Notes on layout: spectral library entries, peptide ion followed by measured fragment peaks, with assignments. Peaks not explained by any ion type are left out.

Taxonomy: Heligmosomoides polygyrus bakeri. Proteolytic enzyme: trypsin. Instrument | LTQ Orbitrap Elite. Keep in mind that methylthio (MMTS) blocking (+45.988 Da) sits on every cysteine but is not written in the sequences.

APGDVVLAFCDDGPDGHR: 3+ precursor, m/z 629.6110
{120.080, 100.0} imm(F), {141.101, 32.4} a(2), {169.097, 18.1} b(2), {175.118, 20.6} y(1), {270.108, 39.5} internal-PGD, {272.124, 18.7} internal-GDV, {291.143, 39.2} y(5)²⁺, {319.653, 68.2} y(6)²⁺
{371.192, 14.5} internal-GDVV, {377.167, 19.7} y(7)²⁺, {434.681, 15.1} y(8)²⁺, {440.216, 21.7} b(5), {468.245, 39.4} internal-PGDVV, {509.179, 28.3} y(9)²⁺, {539.283, 30.6} b(6), {581.280, 54.2} y(5)
{582.709, 32.9} y(10)²⁺, {605.930, 59.4} y(17)³⁺, {618.232, 32.0} y(11)²⁺, {638.300, 83.5} y(6), {652.367, 59.4} b(7), {674.773, 30.0} y(12)²⁺, {723.400, 52.1} b(8), {753.326, 48.1} y(7)
{859.862, 18.1} y(16)²⁺, {868.357, 65.8} y(8), {1017.350, 82.7} y(9), {1164.417, 46.3} y(10), {1235.456, 36.9} y(11), {1348.542, 17.4} y(12)
Confidence: almost certain, 99%